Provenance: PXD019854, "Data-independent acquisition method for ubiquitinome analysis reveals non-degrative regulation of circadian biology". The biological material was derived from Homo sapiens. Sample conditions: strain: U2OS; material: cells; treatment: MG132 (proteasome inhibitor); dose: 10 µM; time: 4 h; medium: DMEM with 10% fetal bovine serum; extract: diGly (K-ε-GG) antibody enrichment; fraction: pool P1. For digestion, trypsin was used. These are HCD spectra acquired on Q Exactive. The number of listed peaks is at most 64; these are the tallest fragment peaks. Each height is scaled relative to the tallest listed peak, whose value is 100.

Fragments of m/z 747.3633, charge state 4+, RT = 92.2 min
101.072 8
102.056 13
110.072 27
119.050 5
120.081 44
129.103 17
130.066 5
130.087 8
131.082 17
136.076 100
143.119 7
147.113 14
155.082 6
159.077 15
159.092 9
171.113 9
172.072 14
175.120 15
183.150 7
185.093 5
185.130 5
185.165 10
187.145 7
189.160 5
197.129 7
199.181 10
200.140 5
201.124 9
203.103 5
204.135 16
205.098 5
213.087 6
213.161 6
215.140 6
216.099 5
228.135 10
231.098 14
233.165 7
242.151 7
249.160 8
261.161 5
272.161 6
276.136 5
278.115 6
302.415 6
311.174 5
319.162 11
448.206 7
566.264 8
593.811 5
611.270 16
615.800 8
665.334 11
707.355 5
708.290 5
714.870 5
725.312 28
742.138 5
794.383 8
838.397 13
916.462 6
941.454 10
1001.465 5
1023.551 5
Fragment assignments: 147.113 y1 +K | 204.135 y2 +G | 319.162 y3 +D | 448.206 y4 +E | 611.270 y5 +Y | 725.312 y6 +N | 838.397 y7 +L | 1001.465 y8 +Y | 159.077 b2 +SA | 272.161 b3 +L | 129.103 y1-H2O | 130.087 y1-NH3 | 708.290 y6-NH3 | 311.174 b4-H2O | 131.082 a2 | 143.119 internal LG-CO | 171.113 internal LG | 185.130 internal AL | 185.165 internal LV-CO | 187.145 internal TL-CO | 197.129 internal TL-H2O | 200.140 internal LN-CO | 203.103 internal TE-CO | 213.087 internal TE-H2O | 213.161 internal LV | 215.140 internal TL | 228.135 internal LN | 231.098 internal TE | 242.151 internal ALG | 278.115 internal NY | 102.056 immonium E | 110.072 immonium H | 136.076 immonium Y
Suggested sequence: SALGAEDNYTLVSHLIATEYLNYEDGK
Probability: 0.90
Mods: none
Elemental formula: C132H200N32O47
Calculated mass: 2985.4244 Da
Error: -0.1 ppm
Matched intensity: 63%
Bonds covered: 10 of 26
Taxon: Homo sapiens
Precursor neutral mass: 2985.424 Da
Order not fixed by the main ion series: S1-A2, G4-E19